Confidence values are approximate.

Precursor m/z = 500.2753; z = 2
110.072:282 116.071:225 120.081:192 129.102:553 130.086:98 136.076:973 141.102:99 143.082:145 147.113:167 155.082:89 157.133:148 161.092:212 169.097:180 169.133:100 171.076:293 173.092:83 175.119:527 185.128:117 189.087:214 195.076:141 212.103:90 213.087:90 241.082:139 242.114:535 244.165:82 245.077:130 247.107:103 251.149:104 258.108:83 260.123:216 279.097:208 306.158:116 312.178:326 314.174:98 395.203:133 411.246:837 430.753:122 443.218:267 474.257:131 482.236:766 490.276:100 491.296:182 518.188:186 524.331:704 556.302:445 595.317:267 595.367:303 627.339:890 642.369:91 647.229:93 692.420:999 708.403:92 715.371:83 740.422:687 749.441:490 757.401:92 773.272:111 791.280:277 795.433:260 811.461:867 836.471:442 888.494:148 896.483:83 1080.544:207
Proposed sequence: STALALHMR
Match probability: 0.99
Elemental formula: C42H74N14O12S | Monoisotopic mass: 998.5331 Da | Error: +2.9 ppm | Bond coverage: 7 of 8 | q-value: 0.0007 | Protein: Glucose-6-phosphate isomerase (NEMVEDRAFT_v1g189712, A7SGU1) | Taxon: Nematostella vectensis | Measured neutral mass: 998.536 Da
Fragment annotation: 110.072 immonium H, 161.092 a2, 171.076 b2-H2O, 175.119 y1, 189.087 b2, 242.114 b3-H2O, 260.123 b3, 306.158 y2, 314.174 y5^2, 443.218 y3, 556.302 y4, 627.339 y5, 740.422 y6, 811.461 y7

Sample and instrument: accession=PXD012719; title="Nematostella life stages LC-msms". Source species: Nematostella vectensis. Digestion protease: trypsin. Note that the instrument was Q Exactive. These are deconvoluted peaks, so an ion of higher charge, the precursor included, can appear at its 1+ m/z.